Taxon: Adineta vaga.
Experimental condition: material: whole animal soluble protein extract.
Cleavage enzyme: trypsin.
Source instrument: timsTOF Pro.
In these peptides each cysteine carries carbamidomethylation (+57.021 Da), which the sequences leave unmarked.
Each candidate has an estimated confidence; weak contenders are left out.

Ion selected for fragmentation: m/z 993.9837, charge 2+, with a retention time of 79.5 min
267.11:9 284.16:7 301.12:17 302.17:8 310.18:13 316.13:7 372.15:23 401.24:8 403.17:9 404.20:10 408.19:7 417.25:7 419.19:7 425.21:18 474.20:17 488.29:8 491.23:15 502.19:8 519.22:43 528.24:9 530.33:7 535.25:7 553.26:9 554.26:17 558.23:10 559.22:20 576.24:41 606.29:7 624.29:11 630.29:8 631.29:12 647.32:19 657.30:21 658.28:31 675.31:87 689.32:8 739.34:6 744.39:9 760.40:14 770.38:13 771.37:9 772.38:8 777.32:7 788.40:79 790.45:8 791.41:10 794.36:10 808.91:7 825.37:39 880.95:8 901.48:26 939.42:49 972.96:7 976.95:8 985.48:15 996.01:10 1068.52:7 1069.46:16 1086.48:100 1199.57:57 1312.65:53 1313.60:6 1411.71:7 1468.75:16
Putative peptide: DGQAFGVIFLNSNAQDYK
Confidence: medium
Precursor neutral mass: 1985.953 Da
Marked peaks:
b7 675.31
b8 788.40
y10 1199.57
y11 1312.65
y8 939.42
b5 519.22
b6 576.24
y7 825.37
b7-NH3 658.28
b4 372.15
b7-H2O 657.30
b6-NH3 559.22
a7 647.32
y3 425.21
b3 301.12
y13 1468.75
a5 491.23
precursor-NH3 2+ 985.48
a8 760.40
y2 310.18
b8-H2O 770.38
y5 624.29
b6-H2O 558.23
y4 553.26
b8-NH3 771.37
internal IFLN 488.29
b5-NH3 502.19
y12 1411.71
y5-H2O 606.29
y4-H2O 535.25